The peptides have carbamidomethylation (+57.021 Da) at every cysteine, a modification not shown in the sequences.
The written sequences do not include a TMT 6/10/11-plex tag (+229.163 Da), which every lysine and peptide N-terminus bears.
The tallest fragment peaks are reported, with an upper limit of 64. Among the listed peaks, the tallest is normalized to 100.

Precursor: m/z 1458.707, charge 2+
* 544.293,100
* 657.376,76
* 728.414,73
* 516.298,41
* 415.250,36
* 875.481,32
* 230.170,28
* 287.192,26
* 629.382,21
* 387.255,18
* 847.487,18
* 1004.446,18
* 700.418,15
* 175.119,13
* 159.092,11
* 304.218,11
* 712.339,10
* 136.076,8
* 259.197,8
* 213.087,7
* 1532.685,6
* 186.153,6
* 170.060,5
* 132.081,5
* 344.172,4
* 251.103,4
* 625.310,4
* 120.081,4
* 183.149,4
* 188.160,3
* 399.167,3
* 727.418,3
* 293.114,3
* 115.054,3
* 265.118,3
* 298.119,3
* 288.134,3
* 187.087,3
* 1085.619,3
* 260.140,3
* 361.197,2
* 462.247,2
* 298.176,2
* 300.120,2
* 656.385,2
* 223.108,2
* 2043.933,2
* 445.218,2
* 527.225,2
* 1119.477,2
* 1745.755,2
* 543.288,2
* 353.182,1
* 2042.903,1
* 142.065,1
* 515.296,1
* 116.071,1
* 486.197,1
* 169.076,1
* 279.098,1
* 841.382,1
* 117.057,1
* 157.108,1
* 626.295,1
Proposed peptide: GQELAFPLSPDWQVDYESYTWR
Reliability: almost certain
Modified residues: only the fixed ones | Chemical formula: C133[13C]4H191N30[15N]O40 | Monoisotopic mass: 2915.3969 Da | Backbone bonds with an ion: 16 of 21 | Species: Mus musculus
Marked peaks:
mz,ion
175.119,y1
361.197,y2
462.247,y3
625.310,y4
712.339,y5
841.382,y6
1004.446,y7
1119.477,y8
1532.685,y11
287.192,b1
415.250,b2
544.293,b3
657.376,b4
728.414,b5
875.481,b6
1085.619,b8
157.108,y1-H2O
344.172,y2-NH3
445.218,y3-NH3
259.197,a1
387.255,a2
516.298,a3
629.382,a4
700.418,a5
847.487,a6
213.087,internal-PD
223.108,internal-SY-CO
251.103,internal-SY
260.140,internal-TW-CO
265.118,internal-YT
279.098,internal-DY
288.134,internal-TW
293.114,internal-YE
298.176,internal-PLS
300.120,internal-SPD
399.167,internal-PDW
486.197,internal-SPDW
527.225,internal-PDWQ
626.295,internal-PDWQV
120.081,imm(F)
136.076,imm(Y)
159.092,imm(W)
230.170,cleaved tag

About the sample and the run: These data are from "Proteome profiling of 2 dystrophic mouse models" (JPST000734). The sample was obtained from Mus musculus. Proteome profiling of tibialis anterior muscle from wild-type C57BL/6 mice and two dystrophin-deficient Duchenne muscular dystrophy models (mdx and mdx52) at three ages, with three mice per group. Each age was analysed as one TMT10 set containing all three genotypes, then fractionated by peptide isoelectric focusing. Experimental condition: strain: C57BL/6 background; material: tibialis anterior muscle; health: mixed: healthy and Duchenne muscular dystrophy models; multiplexed genotypes: wild type, mdx, mdx52 (3 mice each); fraction: IEF fraction 09. The proteins were cleaved with trypsin. Note that the data were acquired on Q Exactive with HCD fragmentation.